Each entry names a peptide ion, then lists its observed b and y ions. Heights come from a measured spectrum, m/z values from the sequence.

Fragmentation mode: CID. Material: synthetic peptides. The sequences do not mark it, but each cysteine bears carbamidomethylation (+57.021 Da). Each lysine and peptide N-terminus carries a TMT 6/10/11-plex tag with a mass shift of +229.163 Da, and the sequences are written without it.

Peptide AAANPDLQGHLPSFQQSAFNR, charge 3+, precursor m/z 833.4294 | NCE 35
1181.570  10000 "y10"
602.817  6499 "b10++"
659.359  4900 "b11++"
769.404  3799 "b6"
1067.568  2100 "b9"
1010.547  1400 "b8"
557.324  1300 "b4"
865.442  1300 "y15++"
1294.654  1200 "y11"
594.299  900 "y5"
882.488  900 "b7"
716.360  700 "y12++"
850.417  700 "y7"
1162.585  700 "b20++"
744.871  600 "y13++"
751.402  600 "b13++"
997.485  600 "y8"
647.831  500 "y11++"
722.358  500 "y6"
888.965  500 "b15++"
971.482  500 "y17++"
1084.517  500 "y9"
436.230  400 "y3"
443.282  400 "b3"
591.289  400 "y10++"
808.900  400 "y14++"
952.994  400 "b16++"
1028.503  400 "y18++"
301.207  300 "b1"
372.244  300 "b2"
1032.029  300 "b18++"
1064.022  300 "y19++"
1099.541  300 "y20++"
1204.627  300 "b10"
1317.711  300 "b11"
1488.734  300 "y13"
507.267  200 "y4"
542.762  200 "y9++"
824.936  200 "b14++"
922.956  200 "y16++"
1105.563  200 "b19++"
1431.713  200 "y12"
289.162  100 "y2"
499.246  100 "y8++"
707.886  100 "b12++"

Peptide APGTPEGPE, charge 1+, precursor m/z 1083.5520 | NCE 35
783.352  10000 "y8"
782.425  3301 "b6"
528.230  3201 "y5"
556.329  2800 "b4"
839.446  1500 "b7"
629.278  400 "y6"
455.282  300 "b3"
936.499  200 "b8"
398.260  100 "b2"

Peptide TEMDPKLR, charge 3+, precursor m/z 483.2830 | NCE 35
371.760  10000 "y4++"
706.328  3401 "b4"
637.365  500 "b7++"
645.461  400 "y3"
460.260  300 "b2"
175.119  200 "y1"
494.794  200 "y6++"
580.823  200 "b6++"

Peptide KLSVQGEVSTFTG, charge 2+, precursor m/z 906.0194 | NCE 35
650.405  10000 "b8++"
600.871  9473 "b7++"
868.503  8027 "b12++"
693.922  6841 "b9++"
744.445  6055 "b10++"
817.980  5264 "b11++"
1299.804  2368 "b8"
1014.671  1974 "b5"
1200.735  1974 "b7"
587.428  1710 "b1"
886.613  1448 "b4"
787.544  921 "b3"
1386.836  921 "b9"
536.350  789 "b6++"
700.512  658 "b2"
1071.693  526 "b6"
1487.883  263 "b10"

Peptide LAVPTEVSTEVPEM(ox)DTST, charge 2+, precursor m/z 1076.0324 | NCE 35
1355.762  10000 "b11"
796.303  8301 "y7"
1256.694  5698 "b10"
895.371  5298 "y8"
939.571  1500 "b7"
1212.494  1200 "y11"
1638.705  1000 "y15"
513.360  900 "b3"
1127.651  700 "b9"
1024.414  600 "y9"
1026.603  400 "b8"
840.503  300 "b6"
1125.462  300 "y10"
414.291  200 "b2"
1311.562  200 "y12"
1737.774  200 "y16"

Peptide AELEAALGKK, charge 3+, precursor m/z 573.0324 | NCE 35
523.360  10000 "y6++"
644.424  9302 "y8++"
708.945  7798 "y9++"
672.377  6802 "b4"
671.411  5698 "b9++"
395.781  5601 "y3++"
452.323  4600 "y4++"
814.451  4600 "b6"
743.414  3999 "b5"
587.882  3701 "y7++"
790.555  3701 "y3"
376.276  3601 "y1"
487.842  3601 "y5++"
430.250  3501 "b2"
927.535  2400 "b7"
543.334  2000 "b3"
301.207  1700 "b1"
367.270  1100 "y2++"
903.639  1000 "y4"
974.676  800 "y5"
733.534  600 "y2"
984.556  600 "b8"
1045.713  500 "y6"
188.642  200 "y1++"

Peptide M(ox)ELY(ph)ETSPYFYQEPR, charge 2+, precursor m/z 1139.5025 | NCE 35
1099.521  10000 "y8"
1186.553  1400 "y9"
839.405  1300 "y6"
692.336  1200 "y5"
1287.600  1200 "y10"
991.405  1100 "b5"
1092.452  900 "b6"
1772.757  900 "y13"
1416.643  700 "y11"
1586.669  600 "b10"
1659.673  600 "y12"
862.362  500 "b4"
529.273  400 "y4"
619.332  400 "b3"
1002.468  400 "y7"
1179.484  400 "b7"
1439.600  400 "b9"
1877.791  400 "b12"
401.214  300 "y3"
506.248  300 "b2"
708.825  300 "y11++"
377.206  200 "b1"
951.403  200 "y14++"
1749.732  200 "b11"
1901.799  200 "y14"
1276.537  100 "b8"

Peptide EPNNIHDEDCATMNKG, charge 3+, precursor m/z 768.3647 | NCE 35
797.435  10000 "b5"
647.299  9031 "b9++"
727.314  7579 "b10++"
547.340  6772 "y3"
779.428  6772 "y5"
678.381  6126 "y4"
589.786  5969 "b8++"
684.351  5484 "b4"
1010.496  5000 "y7"
525.264  4839 "b7++"
850.465  4193 "y6"
467.751  3709 "b6++"
813.357  3063 "b12++"
935.898  2742 "b14++"
972.941  2581 "y15++"
1125.523  2419 "y8"
934.494  2258 "b6"
1369.593  2258 "y10"
359.213  2096 "b1"
433.297  1935 "y2"
685.300  1935 "y10++"
753.829  1935 "y11++"
878.877  1612 "b13++"
1254.566  1612 "y9"
570.308  968 "b3"
1049.521  645 "b7"
810.371  484 "y12++"
867.393  484 "y13++"
1293.591  484 "b9"
1506.651  484 "y11"
1178.564  323 "b8"
456.266  161 "b2"
505.752  161 "y7++"

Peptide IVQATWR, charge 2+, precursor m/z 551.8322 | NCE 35
760.410  10000 "y6"
742.466  8901 "b5"
343.254  6099 "b1"
641.418  3899 "b4"
570.381  3501 "b3"
442.323  3401 "b2"
928.545  2600 "b6"
175.119  2400 "y1"
661.342  2300 "y5"
533.283  2000 "y4"
361.198  900 "y2"
462.246  600 "y3"

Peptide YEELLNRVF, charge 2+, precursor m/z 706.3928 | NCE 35
574.319  10000 "b7++"
623.853  6001 "b8++"
651.319  2600 "b3"
764.403  2300 "b4"
877.487  2000 "b5"
522.276  1899 "b2"
761.467  1899 "y6"
890.509  1400 "y7"
1019.552  1200 "y8"
393.234  800 "b1"
991.530  700 "b6"
648.383  600 "y5"
535.299  500 "y4"
265.155  200 "y2"
421.256  200 "y3"
1147.631  200 "b7"

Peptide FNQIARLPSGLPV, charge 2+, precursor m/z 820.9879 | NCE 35
713.922  10000 "b11++"
657.380  3701 "b10++"
1426.837  2500 "b11"
762.448  1801 "b12++"
909.552  1300 "y9"
1264.737  1200 "y12"
732.424  1100 "b4"
803.461  1100 "b5"
619.340  1000 "b3"
1072.646  1000 "b7"
959.562  900 "b6"
628.869  700 "b9++"
377.239  600 "b1"
1022.636  600 "y10"
480.285  500 "b6++"
491.282  500 "b2"
1150.694  500 "y11"
569.329  400 "y6"
838.515  400 "y8"
1313.753  400 "b10"
536.827  200 "b7++"
585.353  200 "b8++"
682.413  100 "y7"
1256.731  100 "b9"

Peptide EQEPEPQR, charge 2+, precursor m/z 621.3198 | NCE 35
842.409  10000 "b5"
400.230  7900 "y3"
626.326  4800 "y5"
487.271  3501 "b2"
359.213  2100 "b1"
883.427  1200 "y7"
1067.521  1200 "b7"
713.367  500 "b4"
313.666  400 "y5++"
755.368  400 "y6"
616.314  300 "b3"
175.119  200 "y1"

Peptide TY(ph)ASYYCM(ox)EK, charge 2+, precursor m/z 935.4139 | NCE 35
895.380  10000 "b5"
376.276  1801 "y1"
1058.443  1801 "b6"
975.448  1200 "y5"
812.384  900 "y4"
1494.552  900 "b9"
1138.511  700 "y6"
1225.543  700 "y7"
505.318  600 "y2"
645.285  600 "b3"
1218.474  600 "b7"
1296.580  500 "y8"
652.354  400 "y3"
732.317  400 "b4"
331.218  300 "b1"
574.248  300 "b2"
1365.509  200 "b8"
1539.610  200 "y9"

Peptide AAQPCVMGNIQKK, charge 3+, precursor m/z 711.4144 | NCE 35
816.970  10000 "y10++"
987.495  6191 "b7"
500.303  4048 "b3"
376.276  1904 "y1"
916.518  1666 "y12++"
372.244  1428 "b2"
573.374  1428 "y6++"
638.894  1428 "y7++"
861.592  1428 "y3"
301.207  1190 "b1"
688.428  1190 "y8++"
431.300  714 "y3++"
733.534  714 "y2"
856.455  714 "b6"
878.984  714 "b12++"
880.999  714 "y11++"
1145.741  714 "y6"
487.842  476 "y4++"
544.863  476 "y5++"
757.386  476 "b5"
768.444  476 "y9++"
1158.560  476 "b9"
1276.781  476 "y7"
974.676  238 "y4"
1044.517  238 "b8"
1088.719  238 "y5"